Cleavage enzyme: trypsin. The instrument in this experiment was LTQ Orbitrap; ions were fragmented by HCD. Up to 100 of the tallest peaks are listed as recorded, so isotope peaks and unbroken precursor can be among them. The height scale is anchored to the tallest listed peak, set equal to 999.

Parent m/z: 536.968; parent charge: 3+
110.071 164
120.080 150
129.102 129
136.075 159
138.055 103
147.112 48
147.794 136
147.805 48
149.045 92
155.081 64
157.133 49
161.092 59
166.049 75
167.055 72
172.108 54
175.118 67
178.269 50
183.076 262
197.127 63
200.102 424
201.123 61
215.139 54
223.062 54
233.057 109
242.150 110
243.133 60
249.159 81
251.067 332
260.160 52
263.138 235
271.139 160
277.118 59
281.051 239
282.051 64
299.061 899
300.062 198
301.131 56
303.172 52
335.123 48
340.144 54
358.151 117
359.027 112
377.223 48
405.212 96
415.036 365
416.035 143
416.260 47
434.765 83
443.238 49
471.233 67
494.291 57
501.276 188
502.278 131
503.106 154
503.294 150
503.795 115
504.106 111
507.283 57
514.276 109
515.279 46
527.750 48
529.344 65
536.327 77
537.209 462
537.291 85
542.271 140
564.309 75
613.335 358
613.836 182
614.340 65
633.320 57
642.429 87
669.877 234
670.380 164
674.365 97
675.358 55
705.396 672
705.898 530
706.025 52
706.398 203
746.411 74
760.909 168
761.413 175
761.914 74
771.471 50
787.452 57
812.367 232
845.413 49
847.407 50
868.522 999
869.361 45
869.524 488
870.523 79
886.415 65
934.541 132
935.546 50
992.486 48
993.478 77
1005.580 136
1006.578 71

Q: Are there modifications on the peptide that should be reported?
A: Modifications to report: none.

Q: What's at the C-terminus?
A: That is arginine (R).

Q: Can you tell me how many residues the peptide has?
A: The peptide is 15 residues long.

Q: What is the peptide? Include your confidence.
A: AQAIGYHPEIILAGR
Match confidence: 0.99

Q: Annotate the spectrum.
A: [(110.071, "imm. H"), (136.075, "imm. Y"), (172.108, "a2"), (175.118, "y1"), (183.076, "b2-NH3"), (200.102, "b2"), (242.150, "internal AIG"), (271.139, "b3"), (358.151, "internal GYH"), (405.212, "internal AIGY"), (416.260, "y4"), (434.765, "y8²⁺"), (471.233, "internal IGYH"), (494.291, "y9-H2O²⁺"), (503.294, "y9²⁺"), (503.795, "y9²⁺ 13C"), (529.344, "y5"), (613.335, "y11²⁺"), (613.836, "y11²⁺ 13C"), (614.340, "y11²⁺ 13C2"), (642.429, "y6"), (669.877, "y12²⁺"), (670.380, "y12²⁺ 13C"), (705.396, "y13²⁺"), (705.898, "y13²⁺ 13C"), (706.398, "y13²⁺ 13C2"), (760.909, "y14-NH3²⁺"), (761.413, "y14-NH3²⁺ 13C"), (761.914, "y14-NH3²⁺ 13C2"), (771.471, "y7"), (868.522, "y8"), (869.524, "y8 13C"), (870.523, "y8 13C2"), (1005.580, "y9"), (1006.578, "y9 13C")]

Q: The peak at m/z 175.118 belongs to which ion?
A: You are looking at y1 at m/z 175.118, which corresponds to the last residue (R), charge 1+.

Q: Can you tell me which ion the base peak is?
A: The ion y8 gives the peak at m/z 868.522; it corresponds to the last 8 residues (PEIILAGR), charge 1+.

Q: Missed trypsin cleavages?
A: No site was missed.

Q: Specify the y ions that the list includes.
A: y1, y4, y5, y6, y7, y8, y9, y11, y12 and y13.